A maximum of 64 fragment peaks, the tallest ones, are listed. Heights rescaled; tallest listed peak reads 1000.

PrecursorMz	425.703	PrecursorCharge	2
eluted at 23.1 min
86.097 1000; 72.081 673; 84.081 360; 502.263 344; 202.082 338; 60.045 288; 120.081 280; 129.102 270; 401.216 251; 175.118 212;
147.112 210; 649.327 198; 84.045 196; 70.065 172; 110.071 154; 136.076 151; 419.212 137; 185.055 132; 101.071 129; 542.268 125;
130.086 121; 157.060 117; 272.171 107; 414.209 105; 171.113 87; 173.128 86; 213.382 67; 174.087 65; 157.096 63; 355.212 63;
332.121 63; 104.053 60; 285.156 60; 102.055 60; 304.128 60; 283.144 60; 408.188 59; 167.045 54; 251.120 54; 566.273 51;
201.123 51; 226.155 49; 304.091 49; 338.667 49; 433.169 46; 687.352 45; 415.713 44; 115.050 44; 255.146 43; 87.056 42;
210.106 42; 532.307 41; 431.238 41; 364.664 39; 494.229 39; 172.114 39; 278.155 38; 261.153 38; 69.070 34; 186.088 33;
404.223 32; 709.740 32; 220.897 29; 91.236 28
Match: no confident match
Measured neutral mass: 849.391 Da

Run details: The sample was obtained from Maribacter sp. MAR_2009_72. Recorded for this sample: strain: MAR_2009_72 (DSM 29384); material: cells; medium: HaHa_100V with 0.3 g/L casamino acids; treatment: galactose; dose: 2 g/L; time: harvest at OD600 0.25. The digestion used trypsin. Which instrument and fragmentation? Q Exactive HF and HCD.